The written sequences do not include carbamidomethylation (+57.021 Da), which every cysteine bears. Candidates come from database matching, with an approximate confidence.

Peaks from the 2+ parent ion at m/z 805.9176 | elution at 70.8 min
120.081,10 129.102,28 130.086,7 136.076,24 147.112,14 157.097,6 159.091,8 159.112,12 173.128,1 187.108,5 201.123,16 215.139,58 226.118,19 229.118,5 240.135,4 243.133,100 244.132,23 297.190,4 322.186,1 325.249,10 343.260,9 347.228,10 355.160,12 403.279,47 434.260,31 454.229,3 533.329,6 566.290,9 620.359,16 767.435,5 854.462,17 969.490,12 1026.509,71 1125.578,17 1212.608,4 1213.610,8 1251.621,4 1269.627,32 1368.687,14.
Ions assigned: 120.081: immonium F, 129.102: y1-18, 130.086: y1-17, 147.112: y1, 157.097: int(VG), 159.112: int(SV-28), 173.128: int(SL-28), 187.108: int(SV), 201.123: int(SL), 215.139: a2, 229.118: int(EV), 243.133: b2, 347.228: y3, 434.260: y4, 533.329: y5, 620.359: y6, 767.435: y7, 854.462: y8, 969.490: y9, 1026.509: y10, 1125.578: y11, 1212.608: y12, 1251.621: y13-18, 1269.627: y13, 1368.687: y14
Hits:
* IEVGSVGDSFSVSSLK 0.99
Modified residues: none | Molecular formula: C70H115N17O26 | Monoisotopic mass: 1609.8199 Da | Share of listed intensity explained: 73% | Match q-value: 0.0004 | Residues whose order the peaks leave open: I1-E2, S14-L15

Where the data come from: Sample: Arabidopsis thaliana. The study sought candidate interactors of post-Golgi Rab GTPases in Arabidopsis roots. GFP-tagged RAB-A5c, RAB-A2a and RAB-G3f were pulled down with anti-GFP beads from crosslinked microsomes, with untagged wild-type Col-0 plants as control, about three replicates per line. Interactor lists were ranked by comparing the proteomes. Peptides were produced with trypsin as the protease. The measurements were made on Q Exactive.